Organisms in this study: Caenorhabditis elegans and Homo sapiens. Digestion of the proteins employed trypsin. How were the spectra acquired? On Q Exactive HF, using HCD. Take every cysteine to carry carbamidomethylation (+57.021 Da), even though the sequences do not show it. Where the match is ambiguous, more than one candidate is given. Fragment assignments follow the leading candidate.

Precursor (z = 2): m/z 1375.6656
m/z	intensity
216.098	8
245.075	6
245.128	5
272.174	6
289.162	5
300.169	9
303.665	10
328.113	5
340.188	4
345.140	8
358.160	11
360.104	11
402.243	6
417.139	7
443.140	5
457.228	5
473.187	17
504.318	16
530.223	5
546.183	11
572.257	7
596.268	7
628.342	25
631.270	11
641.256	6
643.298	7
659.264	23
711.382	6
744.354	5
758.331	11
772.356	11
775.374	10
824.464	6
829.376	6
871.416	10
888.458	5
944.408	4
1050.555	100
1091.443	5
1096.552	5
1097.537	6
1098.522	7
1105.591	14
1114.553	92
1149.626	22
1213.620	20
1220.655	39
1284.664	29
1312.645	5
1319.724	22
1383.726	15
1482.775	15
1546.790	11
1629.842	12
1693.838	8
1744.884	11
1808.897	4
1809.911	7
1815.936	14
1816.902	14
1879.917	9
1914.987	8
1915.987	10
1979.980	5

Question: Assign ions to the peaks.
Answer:
y(2) +NR: 289.162
y(3) +L: 402.243
y(5) +PE: 628.342
y(6) +M(+15.99): 775.374
y(7) +I: 888.458
y(9) +PE: 1114.553
y(10) +V: 1213.620
y(11) +A: 1284.664
y(12) +V: 1383.726
y(13) +Y: 1546.790
y(15) +DF: 1808.897
y(16) +A: 1879.917
b(2) +IW: 300.169
b(4) +DD: 530.223
b(5) +E: 659.264
b(6) +I: 772.356
b(7) +V: 871.416
y(7)-CH4SO: 824.464
y(9)-CH4SO: 1050.555
y(9)-H2O: 1096.552
y(9)-NH3: 1097.537
y(10)-CH4SO: 1149.626
y(11)-CH4SO: 1220.655
y(12)-CH4SO: 1319.724
y(15)-CH4SO: 1744.884
y(17)-CH4SO: 1914.987
b(5)-H2O: 641.256
a(2): 272.174
a(5): 631.270
a(6): 744.354
int. PEI: 340.188
int. DEI: 358.160
int. DDE: 360.104
int. WDD: 417.139
int. DEIV: 457.228
int. DDEI: 473.187
int. WDDE: 546.183
y(15) isotope: 1809.911
y(17)-CH4SO isotope: 1915.987

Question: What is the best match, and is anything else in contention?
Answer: IWDDEIVADFYVAVPEIM(+15.99)PELNR
Confidence: 99%

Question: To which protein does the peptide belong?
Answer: Large ribosomal subunit protein uL1m (MRPL1, Q9BYD6, Homo sapiens), residues 187 to 209.

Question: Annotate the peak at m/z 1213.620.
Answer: The peak at m/z 1213.620 belongs to y(10), i.e. the last 10 residues (VPEIMPELNR), charge 1+.

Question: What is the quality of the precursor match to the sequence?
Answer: From the calculated m/z, 1375.6727, an error of -5.2 ppm follows.

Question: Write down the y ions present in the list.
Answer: y2, y3, y5, y6, y7, y9, y10, y11, y12, y13, y15 and y16.